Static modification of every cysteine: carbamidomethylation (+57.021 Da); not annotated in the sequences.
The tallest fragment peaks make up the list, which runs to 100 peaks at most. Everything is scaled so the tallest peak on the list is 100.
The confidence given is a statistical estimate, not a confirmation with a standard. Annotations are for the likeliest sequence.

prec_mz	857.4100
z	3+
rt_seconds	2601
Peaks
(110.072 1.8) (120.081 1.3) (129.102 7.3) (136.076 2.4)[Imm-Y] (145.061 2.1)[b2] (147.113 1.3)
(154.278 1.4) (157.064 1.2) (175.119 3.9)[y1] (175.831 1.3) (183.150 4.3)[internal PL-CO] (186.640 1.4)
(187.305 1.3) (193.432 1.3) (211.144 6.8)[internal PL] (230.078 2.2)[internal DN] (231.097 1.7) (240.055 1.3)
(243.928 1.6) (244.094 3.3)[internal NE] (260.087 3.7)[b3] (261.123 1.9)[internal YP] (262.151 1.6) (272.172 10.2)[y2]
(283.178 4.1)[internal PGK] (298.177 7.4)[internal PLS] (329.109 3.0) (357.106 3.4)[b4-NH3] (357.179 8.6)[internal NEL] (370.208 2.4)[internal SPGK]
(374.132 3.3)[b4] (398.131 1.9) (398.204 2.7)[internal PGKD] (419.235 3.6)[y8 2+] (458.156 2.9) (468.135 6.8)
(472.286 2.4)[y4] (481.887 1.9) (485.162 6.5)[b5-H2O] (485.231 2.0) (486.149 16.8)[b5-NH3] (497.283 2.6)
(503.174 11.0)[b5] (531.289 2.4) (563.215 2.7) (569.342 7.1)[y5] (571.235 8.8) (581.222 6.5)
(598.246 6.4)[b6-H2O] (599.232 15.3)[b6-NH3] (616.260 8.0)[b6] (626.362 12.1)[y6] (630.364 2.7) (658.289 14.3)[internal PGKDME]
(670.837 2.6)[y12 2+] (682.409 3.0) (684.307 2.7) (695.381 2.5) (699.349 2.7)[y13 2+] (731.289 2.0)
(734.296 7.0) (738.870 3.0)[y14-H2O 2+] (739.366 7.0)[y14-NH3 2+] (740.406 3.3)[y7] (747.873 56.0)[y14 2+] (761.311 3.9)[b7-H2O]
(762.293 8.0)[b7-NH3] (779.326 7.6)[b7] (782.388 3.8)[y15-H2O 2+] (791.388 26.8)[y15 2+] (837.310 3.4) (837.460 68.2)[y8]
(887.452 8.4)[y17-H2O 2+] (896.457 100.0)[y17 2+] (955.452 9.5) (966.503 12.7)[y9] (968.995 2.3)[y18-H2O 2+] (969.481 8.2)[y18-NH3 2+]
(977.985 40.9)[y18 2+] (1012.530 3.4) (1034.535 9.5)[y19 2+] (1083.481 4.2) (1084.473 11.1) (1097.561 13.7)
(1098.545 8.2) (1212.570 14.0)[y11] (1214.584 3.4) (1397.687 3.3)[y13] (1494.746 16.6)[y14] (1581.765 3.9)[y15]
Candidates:
1. SGDNELYPLSPGKDMEPNGPSLPR | 0.99
Calculated monoisotopic mass: 2569.2119 Da; Precursor mass error: -1.4 ppm; Matched intensity: 80%; Bonds covered: 19 of 23; Protein's organism: Homo sapiens; Observed mass: 2569.208 Da; Order taken from the database: S1-G2, P8-L9, D14-M15, S21-L22

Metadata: The sample material stems from Homo sapiens. MS2 fragmentation method: HCD.